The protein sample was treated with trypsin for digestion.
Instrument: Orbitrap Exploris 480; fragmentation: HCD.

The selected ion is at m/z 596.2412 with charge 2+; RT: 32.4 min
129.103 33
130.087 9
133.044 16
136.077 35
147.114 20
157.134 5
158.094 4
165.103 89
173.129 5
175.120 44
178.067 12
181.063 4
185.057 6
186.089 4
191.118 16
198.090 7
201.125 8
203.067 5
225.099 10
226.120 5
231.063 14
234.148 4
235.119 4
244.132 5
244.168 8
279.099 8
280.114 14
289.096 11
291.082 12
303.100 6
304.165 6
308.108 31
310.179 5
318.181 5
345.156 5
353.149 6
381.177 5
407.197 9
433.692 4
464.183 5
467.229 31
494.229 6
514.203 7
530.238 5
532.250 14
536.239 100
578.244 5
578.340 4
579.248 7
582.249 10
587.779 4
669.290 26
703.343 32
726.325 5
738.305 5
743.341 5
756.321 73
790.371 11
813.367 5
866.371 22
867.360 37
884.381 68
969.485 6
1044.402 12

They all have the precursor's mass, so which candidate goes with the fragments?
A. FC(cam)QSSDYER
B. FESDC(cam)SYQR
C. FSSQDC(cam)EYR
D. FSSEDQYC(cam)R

FC(cam)QSSDYER (A). Matched ions (b and y): 9 for A, 2 for B, 3 for C and 2 for D.

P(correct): 99%
Peaks accounted for:
  133.044 imm. C(cam)
  136.077 imm. Y
  158.094 y1-NH3
  175.120 y1
  185.057 int SD-H2O
  203.067 int SD
  279.099 int DY
  280.114 a2
  289.096 int C(cam)Q
  304.165 y2
  308.108 b2
  433.692 y7-H2O 2+
  467.229 y3
  514.203 y8-NH3 2+
  582.249 y4
  669.290 y5
  738.305 y6-H2O
  756.321 y6
  866.371 y7-H2O
  867.360 y7-NH3
  884.381 y7
  1044.402 y8